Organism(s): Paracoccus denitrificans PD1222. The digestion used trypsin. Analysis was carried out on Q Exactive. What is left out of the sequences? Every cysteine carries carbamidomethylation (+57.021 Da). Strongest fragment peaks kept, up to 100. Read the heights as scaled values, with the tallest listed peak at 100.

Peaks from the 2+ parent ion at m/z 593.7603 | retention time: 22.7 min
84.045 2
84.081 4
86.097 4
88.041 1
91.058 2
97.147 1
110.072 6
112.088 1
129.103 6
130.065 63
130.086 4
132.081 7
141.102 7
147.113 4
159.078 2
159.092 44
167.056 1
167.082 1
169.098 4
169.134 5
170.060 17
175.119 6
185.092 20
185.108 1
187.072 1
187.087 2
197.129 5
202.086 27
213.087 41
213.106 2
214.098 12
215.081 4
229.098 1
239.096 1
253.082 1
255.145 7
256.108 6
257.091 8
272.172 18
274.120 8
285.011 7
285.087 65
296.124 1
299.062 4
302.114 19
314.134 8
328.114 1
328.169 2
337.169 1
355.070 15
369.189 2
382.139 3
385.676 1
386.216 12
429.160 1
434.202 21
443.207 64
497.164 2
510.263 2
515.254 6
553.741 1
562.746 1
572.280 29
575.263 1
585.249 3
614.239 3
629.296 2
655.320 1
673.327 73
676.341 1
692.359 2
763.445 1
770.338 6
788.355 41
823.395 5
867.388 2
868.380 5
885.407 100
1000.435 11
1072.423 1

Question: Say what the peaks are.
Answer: 84.045 -> Imm-E-H2O; 88.041 -> Imm-D; 112.088 -> Imm-R-NH3; 159.078 -> int. TG; 159.092 -> Imm-W; 175.119 -> y1; 185.092 -> int. DP-CO; 187.072 -> int. GE; 213.087 -> int. DP; 255.145 -> y2-NH3; 272.172 -> y2; 274.120 -> a2; 296.124 -> int. PDT-H2O; 302.114 -> b2; 314.134 -> int. PDT; 328.114 -> int. DPD; 337.169 -> y6 2+; 369.189 -> y3-NH3; 385.676 -> y7-H2O 2+; 386.216 -> y3; 429.160 -> int. DPDT; 434.202 -> y8-H2O 2+; 443.207 -> y8 2+; 515.254 -> y4; 572.280 -> y5; 585.249 -> prec-NH3 2+; 614.239 -> int. PDTGEN; 655.320 -> y6-H2O; 673.327 -> y6; 770.338 -> y7-H2O; 788.355 -> y7; 868.380 -> y8-NH3; 885.407 -> y8; 1000.435 -> y9

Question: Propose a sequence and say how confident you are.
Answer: WDPDTGENPR
Chance of being right: 0.99